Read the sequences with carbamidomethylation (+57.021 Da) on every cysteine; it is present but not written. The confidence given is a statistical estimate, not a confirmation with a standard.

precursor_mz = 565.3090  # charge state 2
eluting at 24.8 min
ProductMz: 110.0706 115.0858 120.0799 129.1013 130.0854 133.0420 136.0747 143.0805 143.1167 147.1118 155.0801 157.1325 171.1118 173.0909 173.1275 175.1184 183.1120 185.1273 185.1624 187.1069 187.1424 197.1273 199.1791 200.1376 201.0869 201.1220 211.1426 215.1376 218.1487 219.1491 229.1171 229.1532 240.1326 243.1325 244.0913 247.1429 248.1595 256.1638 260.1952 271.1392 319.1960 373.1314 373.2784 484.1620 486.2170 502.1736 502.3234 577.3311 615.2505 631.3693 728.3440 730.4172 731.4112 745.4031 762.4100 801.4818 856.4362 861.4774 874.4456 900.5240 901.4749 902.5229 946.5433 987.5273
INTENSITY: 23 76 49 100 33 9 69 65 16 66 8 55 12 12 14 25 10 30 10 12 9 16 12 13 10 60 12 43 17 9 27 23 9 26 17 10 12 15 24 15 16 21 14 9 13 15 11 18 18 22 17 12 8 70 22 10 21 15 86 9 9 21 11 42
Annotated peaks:
ion	m/z
a2	115.09
y1-H2O	129.10
y1-NH3	130.09
b2	143.08
y1	147.11
b3	256.16
y2	260.20
internal-ENE	373.13
y3	373.28
internal-LENE	486.22
internal-ENEE	502.17
y4	502.32
y6	745.40
y7-H2O	856.44
y7	874.45
y8	987.53
Likeliest peptide: AALENEEIIK
Certainty: 99%
Mods: none | Bonds covered: 7 of 9 | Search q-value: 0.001 | Cleavage: one end was not made by the enzyme | Order not fixed by the main ion series: N5-E6

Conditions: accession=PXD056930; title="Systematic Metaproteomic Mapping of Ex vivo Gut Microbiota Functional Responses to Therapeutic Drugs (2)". Sample details: organism: human gut metagenome; material: feces (ex vivo cultured gut microbiota). Cleavage enzyme: trypsin. These are HCD spectra acquired on Orbitrap Exploris 480.